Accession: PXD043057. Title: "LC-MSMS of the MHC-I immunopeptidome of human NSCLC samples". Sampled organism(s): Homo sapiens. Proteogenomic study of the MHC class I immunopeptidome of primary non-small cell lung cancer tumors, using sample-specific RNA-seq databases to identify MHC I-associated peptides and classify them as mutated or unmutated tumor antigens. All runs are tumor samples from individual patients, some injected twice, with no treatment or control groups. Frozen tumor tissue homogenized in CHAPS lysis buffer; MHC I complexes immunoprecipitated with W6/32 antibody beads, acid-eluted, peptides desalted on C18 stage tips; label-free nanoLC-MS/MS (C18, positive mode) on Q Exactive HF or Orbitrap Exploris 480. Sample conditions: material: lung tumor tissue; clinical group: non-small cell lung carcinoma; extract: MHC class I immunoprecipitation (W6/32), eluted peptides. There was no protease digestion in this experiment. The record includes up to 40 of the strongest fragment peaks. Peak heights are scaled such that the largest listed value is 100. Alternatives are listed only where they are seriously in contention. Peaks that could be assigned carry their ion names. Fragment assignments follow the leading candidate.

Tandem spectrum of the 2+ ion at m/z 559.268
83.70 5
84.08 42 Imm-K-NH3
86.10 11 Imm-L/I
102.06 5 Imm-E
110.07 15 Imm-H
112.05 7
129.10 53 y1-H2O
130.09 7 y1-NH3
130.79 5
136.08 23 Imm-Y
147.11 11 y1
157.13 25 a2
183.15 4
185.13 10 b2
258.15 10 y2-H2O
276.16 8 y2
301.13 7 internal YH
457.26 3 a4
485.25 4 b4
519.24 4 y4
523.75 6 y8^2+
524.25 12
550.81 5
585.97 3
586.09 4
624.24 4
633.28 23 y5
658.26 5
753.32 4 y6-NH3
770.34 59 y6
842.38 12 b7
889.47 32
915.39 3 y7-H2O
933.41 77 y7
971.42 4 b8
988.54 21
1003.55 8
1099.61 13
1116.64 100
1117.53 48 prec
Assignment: ALYHNNEEK (99%)
Theoretical neutral mass: 1116.5200 Da; Matched intensity: 68%; Bonds covered: 7 of 8; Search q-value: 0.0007; Source protein: SPRY domain-containing protein 7 (SPRYD7, Q5W111); Protein positions: 107-115; Taxon: Homo sapiens; Neutral mass: 1116.521 Da